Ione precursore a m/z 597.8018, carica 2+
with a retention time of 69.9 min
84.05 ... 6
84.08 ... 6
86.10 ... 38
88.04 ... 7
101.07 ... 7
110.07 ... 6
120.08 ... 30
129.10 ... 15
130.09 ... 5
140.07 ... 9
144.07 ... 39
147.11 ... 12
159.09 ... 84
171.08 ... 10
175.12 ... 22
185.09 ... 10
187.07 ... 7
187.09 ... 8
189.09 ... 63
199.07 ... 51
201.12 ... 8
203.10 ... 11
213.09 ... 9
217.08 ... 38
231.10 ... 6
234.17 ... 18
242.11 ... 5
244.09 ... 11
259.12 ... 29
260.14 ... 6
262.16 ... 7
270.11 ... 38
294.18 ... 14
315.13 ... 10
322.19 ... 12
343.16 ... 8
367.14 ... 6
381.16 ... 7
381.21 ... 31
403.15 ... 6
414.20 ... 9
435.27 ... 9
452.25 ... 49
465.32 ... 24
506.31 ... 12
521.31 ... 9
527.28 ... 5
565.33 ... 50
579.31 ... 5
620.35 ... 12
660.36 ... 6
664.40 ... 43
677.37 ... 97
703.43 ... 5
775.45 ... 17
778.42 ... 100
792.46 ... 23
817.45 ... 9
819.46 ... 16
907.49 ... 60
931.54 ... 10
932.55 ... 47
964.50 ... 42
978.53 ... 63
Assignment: DTADQVIASFK [almost certain]
Elemental formula: C52H83N13O19 | Precursor mass error: -3.2 ppm | Bond coverage: 9 of 10 | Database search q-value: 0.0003 | Protein: Alpha-actinin-4 (ACTN4, O43707) | Position in protein: 843-853 | Observed mass: 1193.589 Da | Order not shown by the fragments: D1-T2
What each peak is: a2 189.09 | y9 978.53 | y8 907.49 | b2-H2O 199.07 | y5 565.33 | y4 452.25 | y6 664.40 | imm L/I 86.10 | b3-H2O 270.11 | b2 217.08 | y3 381.21 | imm F 120.08 | y7 792.46 | y1-H2O 129.10 | y2 294.18 | y1 147.11 | internal-DQ 244.09 | internal-ADQ 315.13 | internal-ADQV 414.20 | internal-DQV 343.16 | imm Q 101.07 | a1 88.04 | internal-AD 187.07 | imm Q-NH3 84.05 | b4 403.15 | imm K-NH3 84.08 | y1-NH3 130.09

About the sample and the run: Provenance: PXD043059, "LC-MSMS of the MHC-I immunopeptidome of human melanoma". In terms of species, the sample is from Homo sapiens. The sample: extract: MHC class I immunoprecipitated peptides. Peptides analyzed as is, no protease digest. MS/MS acquired on orbitrap.